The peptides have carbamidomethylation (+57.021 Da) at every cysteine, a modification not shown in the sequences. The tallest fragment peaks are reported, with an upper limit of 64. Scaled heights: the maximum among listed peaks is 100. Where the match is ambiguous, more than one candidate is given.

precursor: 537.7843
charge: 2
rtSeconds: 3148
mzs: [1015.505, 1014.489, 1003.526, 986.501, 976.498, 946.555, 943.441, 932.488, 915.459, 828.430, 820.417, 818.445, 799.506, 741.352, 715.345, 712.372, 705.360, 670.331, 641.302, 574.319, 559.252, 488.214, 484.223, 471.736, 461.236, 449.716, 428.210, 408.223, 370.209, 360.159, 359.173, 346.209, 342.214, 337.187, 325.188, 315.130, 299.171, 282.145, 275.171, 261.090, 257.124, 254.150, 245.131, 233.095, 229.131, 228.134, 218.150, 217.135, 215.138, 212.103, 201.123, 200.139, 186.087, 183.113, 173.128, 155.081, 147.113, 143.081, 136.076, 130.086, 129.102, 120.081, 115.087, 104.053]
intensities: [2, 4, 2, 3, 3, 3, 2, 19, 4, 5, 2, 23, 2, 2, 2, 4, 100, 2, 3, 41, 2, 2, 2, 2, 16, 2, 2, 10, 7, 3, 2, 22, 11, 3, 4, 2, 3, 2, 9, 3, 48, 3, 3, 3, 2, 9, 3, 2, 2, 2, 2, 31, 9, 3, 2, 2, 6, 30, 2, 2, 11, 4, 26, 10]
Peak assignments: Imm-M 104.053, a2 115.087, y1-18 129.102, y1-17 130.086, b2 143.081, y1 147.113, internal-AN 186.087, y2-18 200.139, y2-17 201.123, internal-IM-28 217.135, y2 218.150, internal-NI 228.134, a3 229.131, internal-IM 245.131, b3 257.124, y3 275.171, internal-ANI 299.171, internal-DAGA 315.130, a4 342.214, y4 346.209, internal-NIM 359.173, internal-MLD 360.159, b4 370.209, y5 461.236, b5-17 484.223, y6 574.319, y7 705.360, y8 818.445, y9-17 915.459, y9 932.488, y10-17 986.501, y10 1003.526
Candidate peptides:
- AANIMLDAGAK (99%)
Chemical formula: C45H79N13O15S
Matched intensity: 84%
Backbone bonds with an ion: 10 of 10
Measured neutral mass: 1073.554 Da

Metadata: Proteolysis was carried out with trypsin. Fragmentation by HCD; spectra measured on Orbitrap Exploris 480.